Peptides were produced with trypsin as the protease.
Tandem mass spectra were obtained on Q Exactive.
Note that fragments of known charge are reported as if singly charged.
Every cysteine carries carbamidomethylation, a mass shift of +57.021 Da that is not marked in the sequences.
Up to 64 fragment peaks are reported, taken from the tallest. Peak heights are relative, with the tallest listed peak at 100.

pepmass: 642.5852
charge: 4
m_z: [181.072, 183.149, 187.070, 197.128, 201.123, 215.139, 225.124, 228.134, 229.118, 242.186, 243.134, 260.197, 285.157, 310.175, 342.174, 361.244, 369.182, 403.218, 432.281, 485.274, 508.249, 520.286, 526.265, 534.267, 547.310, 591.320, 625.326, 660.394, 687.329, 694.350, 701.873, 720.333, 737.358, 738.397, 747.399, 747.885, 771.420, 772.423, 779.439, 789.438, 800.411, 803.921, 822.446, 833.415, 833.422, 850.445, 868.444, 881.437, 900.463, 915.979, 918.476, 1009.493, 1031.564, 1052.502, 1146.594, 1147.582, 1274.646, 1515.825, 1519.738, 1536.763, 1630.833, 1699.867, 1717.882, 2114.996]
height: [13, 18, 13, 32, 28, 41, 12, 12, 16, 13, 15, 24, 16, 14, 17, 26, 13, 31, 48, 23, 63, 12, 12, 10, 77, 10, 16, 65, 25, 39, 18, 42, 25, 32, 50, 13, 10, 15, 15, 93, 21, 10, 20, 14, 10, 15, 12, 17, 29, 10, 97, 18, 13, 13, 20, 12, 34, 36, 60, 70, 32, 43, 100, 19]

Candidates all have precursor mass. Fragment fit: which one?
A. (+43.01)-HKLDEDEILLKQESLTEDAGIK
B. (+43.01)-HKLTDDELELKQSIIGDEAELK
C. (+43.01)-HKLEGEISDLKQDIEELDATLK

C fits best. Matched b and y ions by option: 3 for A, 2 for B and 20 for C.

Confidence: 85%
Interpreted peaks: 181.072 b1, 187.070 int. EG, 197.128 int. TL-H2O, 201.123 int. IS, 215.139 int. TL, 225.124 int. LE-H2O, 229.118 int. DL, 242.186 y2-H2O, 243.134 int. LE, 260.197 y2, 361.244 y3, 369.182 b6^2, 432.281 y4, 485.274 int. DLKQ, 534.267 b4-NH3, 547.310 y5, 660.394 y6, 701.873 y12^2, 720.333 b6-NH3, 737.358 b6, 771.420 y7-H2O, 789.438 y7, 822.446 a7, 833.415 b7-NH3, 850.445 b7, 881.437 b15-NH3^2, 900.463 y8-H2O, 915.979 y16^2, 918.476 y8, 1031.564 y9, 1052.502 b9, 1146.594 y10, 1147.582 b10-H2O, 1274.646 y11, 1515.825 y13, 1519.738 b13-NH3, 1536.763 b13, 1699.867 y15-H2O, 1717.882 y15